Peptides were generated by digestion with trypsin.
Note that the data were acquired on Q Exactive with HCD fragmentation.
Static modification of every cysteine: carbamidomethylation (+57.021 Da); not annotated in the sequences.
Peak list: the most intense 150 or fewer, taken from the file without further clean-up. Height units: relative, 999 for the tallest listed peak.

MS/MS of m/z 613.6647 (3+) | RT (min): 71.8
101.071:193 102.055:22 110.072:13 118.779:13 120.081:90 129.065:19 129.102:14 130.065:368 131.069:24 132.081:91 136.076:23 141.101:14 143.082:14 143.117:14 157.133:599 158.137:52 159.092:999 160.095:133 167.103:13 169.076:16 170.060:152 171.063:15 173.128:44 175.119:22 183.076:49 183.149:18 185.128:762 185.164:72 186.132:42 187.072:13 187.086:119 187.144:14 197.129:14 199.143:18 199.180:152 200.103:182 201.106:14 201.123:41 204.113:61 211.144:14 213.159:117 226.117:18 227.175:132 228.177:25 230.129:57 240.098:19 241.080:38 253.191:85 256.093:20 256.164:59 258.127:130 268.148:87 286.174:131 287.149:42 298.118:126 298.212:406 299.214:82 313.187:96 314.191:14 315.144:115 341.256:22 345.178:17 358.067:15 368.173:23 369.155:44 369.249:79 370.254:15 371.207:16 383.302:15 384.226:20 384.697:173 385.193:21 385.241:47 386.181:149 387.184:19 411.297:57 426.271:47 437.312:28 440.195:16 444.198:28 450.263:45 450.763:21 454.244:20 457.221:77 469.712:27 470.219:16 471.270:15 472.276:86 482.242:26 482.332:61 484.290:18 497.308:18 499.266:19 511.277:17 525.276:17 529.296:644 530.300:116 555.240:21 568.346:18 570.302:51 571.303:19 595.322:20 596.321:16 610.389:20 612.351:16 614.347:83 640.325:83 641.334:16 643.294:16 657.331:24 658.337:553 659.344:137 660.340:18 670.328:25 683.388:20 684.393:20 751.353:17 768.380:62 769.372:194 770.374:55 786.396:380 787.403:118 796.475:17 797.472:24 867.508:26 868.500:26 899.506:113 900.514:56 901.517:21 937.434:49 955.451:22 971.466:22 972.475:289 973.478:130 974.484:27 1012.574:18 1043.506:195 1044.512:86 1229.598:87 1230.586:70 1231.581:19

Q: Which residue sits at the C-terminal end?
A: Arginine, written R.

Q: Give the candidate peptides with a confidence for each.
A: ALLLAQWAWQEGSVTR[Label:13C(6)15N(4)] (confident)

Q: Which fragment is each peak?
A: [(286.174, "y2"), (385.241, "y3"), (472.276, "y4"), (529.296, "y5"), (658.337, "y6"), (786.396, "y7"), (972.475, "y8"), (1043.506, "y9"), (1229.598, "y10"), (185.128, "b2"), (298.212, "b3"), (411.297, "b4"), (482.332, "b5"), (610.389, "b6"), (796.475, "b7"), (867.508, "b8"), (640.325, "y6-H2O"), (768.380, "y7-H2O"), (769.372, "y7-NH3"), (384.697, "y7-H2O^2"), (385.193, "y7-NH3^2"), (955.451, "y8-NH3"), (670.328, "y11-H2O^2"), (157.133, "a2"), (383.302, "a4"), (173.128, "internal VT-CO"), (187.072, "internal EG"), (199.180, "internal LL-CO"), (200.103, "internal AQ"), (201.123, "internal VT"), (227.175, "internal LL"), (287.149, "internal QW-CO"), (313.187, "internal LAQ"), (315.144, "internal QW"), (345.178, "internal GSVT"), (386.181, "internal AQW"), (426.271, "internal LLAQ"), (457.221, "internal AQWA"), (499.266, "internal LAQW"), (101.071, "imm Q"), (102.055, "imm E"), (159.092, "imm W"), (158.137, "a2 iso1"), (160.095, "imm W iso1"), (186.132, "b2 iso1"), (201.106, "internal AQ iso1"), (228.177, "internal LL iso1"), (299.214, "b3 iso1"), (314.191, "internal LAQ iso1"), (387.184, "internal AQW iso1"), (530.300, "y5 iso1"), (641.334, "y6-H2O iso1"), (659.344, "y6 iso1"), (770.374, "y7-NH3 iso1"), (787.403, "y7 iso1"), (973.478, "y8 iso1"), (974.484, "y8 iso2"), (1044.512, "y9 iso1")]